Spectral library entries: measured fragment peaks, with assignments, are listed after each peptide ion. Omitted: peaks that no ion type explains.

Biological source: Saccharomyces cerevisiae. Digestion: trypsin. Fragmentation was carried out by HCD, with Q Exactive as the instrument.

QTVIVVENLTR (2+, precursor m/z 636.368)
```text
1) 101.071|14.4 a1
2) 175.118|6.1 y1
3) 202.118|6.4 a2
4) 212.103|31.7 b2-18
5) 213.084|6.5 b2-17
6) 230.113|28.8 b2
7) 311.171|36.4 b3-18
8) 329.180|14.2 b3
9) 424.254|18.2 b4-18
10) 425.240|27.4 b4-17
11) 503.291|7.8 y4
12) 524.307|6.2 b5-17
13) 615.315|5.7 y5-17
14) 627.363|42.0 p-18^2+
15) 632.336|25.6 y5
16) 731.403|77.6 y6
17) 830.472|100.0 y7
18) 943.557|70.8 y8
19) 1042.624|42.6 y9
```
Conf.: firm